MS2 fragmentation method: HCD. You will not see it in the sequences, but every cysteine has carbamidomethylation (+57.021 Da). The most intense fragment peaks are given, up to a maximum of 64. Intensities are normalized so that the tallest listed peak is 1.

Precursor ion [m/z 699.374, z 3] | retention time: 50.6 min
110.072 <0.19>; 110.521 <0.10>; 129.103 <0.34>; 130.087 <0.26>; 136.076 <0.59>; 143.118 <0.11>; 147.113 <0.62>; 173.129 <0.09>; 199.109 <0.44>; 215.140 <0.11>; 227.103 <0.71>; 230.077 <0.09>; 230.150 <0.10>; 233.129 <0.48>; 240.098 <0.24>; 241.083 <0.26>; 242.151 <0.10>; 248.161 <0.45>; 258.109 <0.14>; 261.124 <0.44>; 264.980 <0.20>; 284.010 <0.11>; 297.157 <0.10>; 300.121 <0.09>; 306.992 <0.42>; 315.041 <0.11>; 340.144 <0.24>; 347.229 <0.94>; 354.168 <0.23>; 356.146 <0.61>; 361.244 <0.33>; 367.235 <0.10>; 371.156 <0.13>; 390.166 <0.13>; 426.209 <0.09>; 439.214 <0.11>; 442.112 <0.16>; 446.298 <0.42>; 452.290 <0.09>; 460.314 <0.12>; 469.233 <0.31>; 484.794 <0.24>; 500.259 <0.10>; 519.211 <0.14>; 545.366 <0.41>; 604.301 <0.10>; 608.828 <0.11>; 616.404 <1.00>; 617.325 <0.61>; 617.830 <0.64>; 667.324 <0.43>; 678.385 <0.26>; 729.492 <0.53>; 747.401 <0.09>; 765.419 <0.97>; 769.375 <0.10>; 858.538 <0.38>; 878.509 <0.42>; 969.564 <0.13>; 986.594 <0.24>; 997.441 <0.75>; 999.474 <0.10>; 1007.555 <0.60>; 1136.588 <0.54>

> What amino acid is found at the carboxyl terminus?
Lysine (K).

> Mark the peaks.
147.113  y1
347.229  y3
446.298  y4
545.366  y5
616.404  y6
729.492  y7
858.538  y8
986.594  y9
340.144  b3
439.214  b4
667.324  b6
997.441  b10
129.103  y1-H2O
130.087  y1-NH3
215.140  y4-NH3^2
969.564  y9-NH3
484.794  y9-H2O^2
230.077  int. GDG
110.072  imm(H)

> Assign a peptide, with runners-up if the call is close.
MAHVDLTGDGLQELAVVSLK
Confidence: 99%